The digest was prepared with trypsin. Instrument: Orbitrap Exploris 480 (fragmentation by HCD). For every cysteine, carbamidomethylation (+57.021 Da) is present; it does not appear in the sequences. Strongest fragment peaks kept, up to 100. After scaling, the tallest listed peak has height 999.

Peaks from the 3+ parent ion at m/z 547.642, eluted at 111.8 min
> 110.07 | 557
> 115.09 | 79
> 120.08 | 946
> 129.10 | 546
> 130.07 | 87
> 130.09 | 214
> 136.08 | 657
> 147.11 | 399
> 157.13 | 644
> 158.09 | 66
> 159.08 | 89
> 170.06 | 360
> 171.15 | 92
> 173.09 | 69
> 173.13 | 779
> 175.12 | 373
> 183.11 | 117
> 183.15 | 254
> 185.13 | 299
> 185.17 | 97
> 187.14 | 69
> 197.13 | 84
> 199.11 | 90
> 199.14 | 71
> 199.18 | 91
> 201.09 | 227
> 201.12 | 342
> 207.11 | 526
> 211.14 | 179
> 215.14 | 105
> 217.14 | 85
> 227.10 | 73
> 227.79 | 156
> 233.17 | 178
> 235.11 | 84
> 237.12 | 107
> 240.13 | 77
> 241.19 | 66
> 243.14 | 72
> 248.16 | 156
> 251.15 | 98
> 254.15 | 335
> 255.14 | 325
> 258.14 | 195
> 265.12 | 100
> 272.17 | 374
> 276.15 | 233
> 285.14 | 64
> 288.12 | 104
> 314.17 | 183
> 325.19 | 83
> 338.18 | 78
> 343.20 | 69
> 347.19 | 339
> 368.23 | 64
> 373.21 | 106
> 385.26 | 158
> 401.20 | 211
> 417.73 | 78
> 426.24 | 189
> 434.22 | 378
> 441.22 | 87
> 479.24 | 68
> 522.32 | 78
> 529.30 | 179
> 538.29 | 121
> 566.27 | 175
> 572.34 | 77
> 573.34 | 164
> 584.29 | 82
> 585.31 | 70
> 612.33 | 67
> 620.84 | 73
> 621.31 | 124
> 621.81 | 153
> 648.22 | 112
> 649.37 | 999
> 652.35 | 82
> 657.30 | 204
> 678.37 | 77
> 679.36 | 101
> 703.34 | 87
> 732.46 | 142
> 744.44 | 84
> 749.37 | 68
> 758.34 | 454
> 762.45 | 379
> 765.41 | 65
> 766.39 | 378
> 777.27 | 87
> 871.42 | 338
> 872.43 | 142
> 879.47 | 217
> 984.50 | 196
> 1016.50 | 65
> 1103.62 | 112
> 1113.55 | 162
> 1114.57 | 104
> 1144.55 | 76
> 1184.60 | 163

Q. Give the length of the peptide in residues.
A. Residues: 14.

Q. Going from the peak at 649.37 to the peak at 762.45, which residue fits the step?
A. The gap amounts to 113.08; the matching residue is leucine or isoleucine (L/I) at residue mass 113.08.

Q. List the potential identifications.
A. {"SLSLHNNLLTYLPR": "99%"}

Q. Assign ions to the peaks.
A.
  649.37 y5+
  173.13 a2+
  136.08 imm(Y)
  110.07 imm(H)
  762.45 y6+
  766.39 b7+
  175.12 y1+
  201.12 b2+
  255.14 y2-NH3+
  879.47 b8+
  385.26 y3+
  538.29 b5+
  183.11 b2-H2O+
  1103.62 y9+
  373.21 y6-NH3++
  744.44 y6-H2O+
  325.19 y5++
  652.35 b6+
  338.18 int. SLH
  620.84 y10++
  612.33 y10-NH3++
  158.09 y1-NH3+
  368.23 y3-NH3+

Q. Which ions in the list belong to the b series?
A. b2, b5, b6, b7 and b8.

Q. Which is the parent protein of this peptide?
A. Leucine-rich repeat-containing protein 58 (Lrrc58, Q3UGP9), residues 211 to 224.